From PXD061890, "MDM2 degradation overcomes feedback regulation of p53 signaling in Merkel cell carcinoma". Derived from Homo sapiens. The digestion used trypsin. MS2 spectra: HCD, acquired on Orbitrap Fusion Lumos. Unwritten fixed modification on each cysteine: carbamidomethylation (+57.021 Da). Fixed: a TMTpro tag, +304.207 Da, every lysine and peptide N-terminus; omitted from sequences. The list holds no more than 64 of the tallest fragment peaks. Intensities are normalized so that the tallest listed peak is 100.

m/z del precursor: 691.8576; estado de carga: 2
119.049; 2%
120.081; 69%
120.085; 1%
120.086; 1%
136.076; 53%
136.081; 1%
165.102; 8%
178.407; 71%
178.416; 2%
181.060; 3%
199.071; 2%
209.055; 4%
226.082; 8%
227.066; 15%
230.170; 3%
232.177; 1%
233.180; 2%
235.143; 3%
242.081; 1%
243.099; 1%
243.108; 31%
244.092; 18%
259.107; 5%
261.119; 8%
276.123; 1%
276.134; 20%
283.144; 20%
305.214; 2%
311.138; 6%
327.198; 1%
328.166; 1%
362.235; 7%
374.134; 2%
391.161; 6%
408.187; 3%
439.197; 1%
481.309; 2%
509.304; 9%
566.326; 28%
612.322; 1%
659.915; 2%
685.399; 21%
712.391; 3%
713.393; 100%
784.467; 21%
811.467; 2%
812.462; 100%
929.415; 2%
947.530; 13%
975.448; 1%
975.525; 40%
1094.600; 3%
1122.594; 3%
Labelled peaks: {"y2 +QN": 261.119, "y3 +F": 408.187, "b1 +G": 362.235, "b2 +F": 509.304, "b3 +G": 566.326, "b4 +F": 713.393, "b5 +V": 812.462, "b6 +Y": 975.525, "b7 +F": 1122.594, "y2-H2O": 243.108, "y2-NH3": 244.092, "y3-NH3": 391.161, "a2": 481.309, "a4": 685.399, "a5": 784.467, "a6": 947.530, "a7": 1094.600, "FQ internal": 276.134, "YF-CO internal": 283.144, "YF internal": 311.138, "YFQ internal": 439.197, "imm. F": 120.081, "imm. Y": 136.076, "intact tag": 305.214}
Call: GFGFVYFQN [99%]
PTMs: only the fixed ones | Chemical formula: C62[13C]7H92N12[15N]2O16 | Monoisotopic mass: 1381.6991 Da | Matched intensity: 79% | Backbone bonds with an ion: 7 of 8 | Protein: Heterogeneous nuclear ribonucleoprotein A0 (HNRNPA0, Q13151) | Residues: 140-148 | Measured neutral mass: 1381.701 Da | Order not fixed by the main ion series: Q8-N9